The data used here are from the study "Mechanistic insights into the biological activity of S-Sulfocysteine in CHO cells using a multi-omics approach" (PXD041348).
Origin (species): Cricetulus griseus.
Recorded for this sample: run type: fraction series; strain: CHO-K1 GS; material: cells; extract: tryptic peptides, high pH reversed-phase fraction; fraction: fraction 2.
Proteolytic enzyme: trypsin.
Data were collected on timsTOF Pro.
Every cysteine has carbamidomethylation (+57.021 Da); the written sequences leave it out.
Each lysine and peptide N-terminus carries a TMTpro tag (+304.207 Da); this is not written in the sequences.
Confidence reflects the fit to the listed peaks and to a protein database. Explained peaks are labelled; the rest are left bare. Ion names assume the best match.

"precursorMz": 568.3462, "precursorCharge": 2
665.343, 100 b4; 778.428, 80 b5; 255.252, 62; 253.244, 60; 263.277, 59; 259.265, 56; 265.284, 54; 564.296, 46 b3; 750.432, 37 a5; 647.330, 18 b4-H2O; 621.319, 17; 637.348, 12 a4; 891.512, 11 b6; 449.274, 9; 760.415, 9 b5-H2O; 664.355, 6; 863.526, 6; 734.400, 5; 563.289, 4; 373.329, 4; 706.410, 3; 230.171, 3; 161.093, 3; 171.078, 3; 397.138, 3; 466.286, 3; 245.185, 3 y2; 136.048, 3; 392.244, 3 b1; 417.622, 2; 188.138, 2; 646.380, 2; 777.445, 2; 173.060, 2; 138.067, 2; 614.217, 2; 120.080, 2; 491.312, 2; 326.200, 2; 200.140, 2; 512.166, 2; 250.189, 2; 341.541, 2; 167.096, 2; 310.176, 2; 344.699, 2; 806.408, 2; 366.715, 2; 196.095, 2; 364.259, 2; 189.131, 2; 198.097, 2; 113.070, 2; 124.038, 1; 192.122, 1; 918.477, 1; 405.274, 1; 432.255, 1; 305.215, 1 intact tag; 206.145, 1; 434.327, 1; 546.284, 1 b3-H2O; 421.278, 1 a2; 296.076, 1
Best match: SGDTLLLL
P(correct): 0.99
Competing matches: n/a
Mass error: -3.7 ppm; Share of listed intensity explained: 44%; Protein match: Transmembrane protein 43 (Tmem43, G3GS14); Location: 279-286; Specificity: one end was not made by the enzyme